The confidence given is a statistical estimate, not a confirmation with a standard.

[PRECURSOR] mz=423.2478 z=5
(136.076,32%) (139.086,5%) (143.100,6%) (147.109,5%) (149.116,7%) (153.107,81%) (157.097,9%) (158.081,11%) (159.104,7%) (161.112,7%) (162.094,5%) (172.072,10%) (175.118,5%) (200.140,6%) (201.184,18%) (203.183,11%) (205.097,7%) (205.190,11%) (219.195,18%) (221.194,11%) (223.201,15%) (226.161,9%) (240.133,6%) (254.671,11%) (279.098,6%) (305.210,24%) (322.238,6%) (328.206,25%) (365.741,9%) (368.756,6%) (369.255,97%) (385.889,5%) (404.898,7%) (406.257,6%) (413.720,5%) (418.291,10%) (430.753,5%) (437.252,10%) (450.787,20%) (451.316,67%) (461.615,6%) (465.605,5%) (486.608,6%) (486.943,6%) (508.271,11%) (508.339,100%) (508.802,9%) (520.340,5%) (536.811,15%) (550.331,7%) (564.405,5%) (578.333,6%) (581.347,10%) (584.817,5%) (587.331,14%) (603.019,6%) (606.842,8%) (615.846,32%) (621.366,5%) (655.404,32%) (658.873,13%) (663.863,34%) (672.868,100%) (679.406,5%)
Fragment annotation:
508.339 → y2
672.868 → b7++
369.255 → b1++
451.316 → y1
663.863 → b7-H2O++
615.846 → b6++
136.076 → immonium Y
655.404 → y3
328.206 → y3++
305.210 → intact tag
450.787 → b2++
536.811 → b4++
587.331 → b5++
254.671 → y2++
172.072 → internal-GN
226.161 → y1++
606.842 → b6-H2O++
205.097 → internal-FG
578.333 → b5-H2O++
279.098 → internal-YD
Putative peptide: [iTRAQ8plex]-K[iTRAQ8plex]YDGTGNIFGK[iTRAQ8plex], 99%
Calculated monoisotopic mass: 2111.2143 Da
Precursor error: -5.5 ppm
Cleavages seen: 9 of 10
Protein match: Uncharacterized protein (PTTT1_LOCUS38494, A0A8J9X6N9)
Residues: 109-119
Measured neutral mass: 2111.203 Da
Residues the ladder does not order: D3-G4

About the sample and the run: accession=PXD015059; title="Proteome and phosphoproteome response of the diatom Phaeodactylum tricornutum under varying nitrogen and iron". The sample was sourced from Phaeodactylum tricornutum. The diatom Phaeodactylum tricornutum was grown under varying iron levels over a diel cycle, or under short-term nitrogen changes with different nitrogen sources. The proteome and phosphoproteome were profiled with iTRAQ labelling to find phosphorylation changes tied to nutrient status. The digesting enzyme was trypsin. Acquisition instrument: LTQ Orbitrap Velos.